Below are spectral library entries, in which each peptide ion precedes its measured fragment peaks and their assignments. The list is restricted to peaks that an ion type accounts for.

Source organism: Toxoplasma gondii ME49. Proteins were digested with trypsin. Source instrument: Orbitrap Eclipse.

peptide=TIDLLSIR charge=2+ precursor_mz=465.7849
86.096|21 (immonium L/I), 158.093|1 (y1-NH3), 173.128|2 (int. LS-CO), 175.119|9 (y1)
183.114|1 (int. LS-H2O), 187.144|94 (a2), 197.129|1 (b2-H2O), 201.123|5 (int. LS)
215.139|12 (b2), 229.118|4 (int. ID), 271.176|3 (y2-NH3), 288.204|2 (y2)
312.154|1 (b3-H2O), 314.208|1 (int. LLS), 330.167|8 (b3), 342.203|2 (int. IDL)
358.209|4 (y3-NH3), 375.236|7 (y3), 429.235|2 (int. DLLS), 471.295|2 (y4-NH3)
488.319|13 (y4), 584.383|1 (y5-NH3), 601.403|25 (y5), 698.420|2 (y6-H2O)
699.399|2 (y6-NH3), 716.429|100 (y6), 829.513|3 (y7)
Reliability: very high, 99%

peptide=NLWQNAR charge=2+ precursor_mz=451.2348
84.044|5 (immonium Q-NH3), 86.096|53 (immonium L/I), 87.056|3 (a1), 101.071|2 (immonium Q)
112.086|2 (immonium R-NH3), 158.093|4 (y1-NH3), 159.092|24 (immonium W), 175.119|20 (y1)
200.139|66 (a2), 211.108|3 (b2-NH3), 228.135|8 (b2), 246.157|4 (y2)
315.144|3 (int. WQ), 329.156|3 (y5-NH3 2+), 343.173|6 (y3-NH3), 360.200|10 (y3)
414.215|3 (b3), 470.250|5 (y4-H2O), 471.233|13 (y4-NH3), 488.258|40 (y4)
657.313|6 (y5-NH3), 674.337|100 (y5)
Reliability: very high, 99%